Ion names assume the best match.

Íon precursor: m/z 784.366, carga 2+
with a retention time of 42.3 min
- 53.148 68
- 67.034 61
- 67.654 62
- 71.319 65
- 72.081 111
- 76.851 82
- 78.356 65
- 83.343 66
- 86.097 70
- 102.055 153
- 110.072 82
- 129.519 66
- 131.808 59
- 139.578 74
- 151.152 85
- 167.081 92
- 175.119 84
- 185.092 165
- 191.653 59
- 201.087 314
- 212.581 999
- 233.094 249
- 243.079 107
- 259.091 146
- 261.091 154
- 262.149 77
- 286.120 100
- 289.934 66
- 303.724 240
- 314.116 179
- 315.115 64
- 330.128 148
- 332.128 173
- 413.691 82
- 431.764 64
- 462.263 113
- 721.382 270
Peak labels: 175.12 = y1, 262.15 = y2, 462.26 = y4, 721.38 = y7, 261.09 = b2, 332.13 = b3, 243.08 = b2-H2O, 314.12 = b3-H2O, 102.06 = a1, 233.09 = a2, 330.13 = AEE internal, 72.08 = immonium V, 86.10 = immonium L/I
Proposed peptides:
#1 EMAEETGVSTASISR, 0.90
Modified residues: none | Monoisotopic mass: 1566.7196 Da | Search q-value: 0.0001 | Observed mass: 1566.717 Da | Residues the ladder does not order: E1-M2, E4-V8, S9-A11, S12-I13

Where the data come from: The sample under study is from Fructobacillus tropaeoli. The sample: strain: CRL 2034; material: cell-free extract; medium: MRSf; time: 24 h growth; extract: size-exclusion chromatography selenium peak fraction, trypsin digest. The digestion used trypsin. MS/MS on Q Exactive HF, fragmentation by HCD.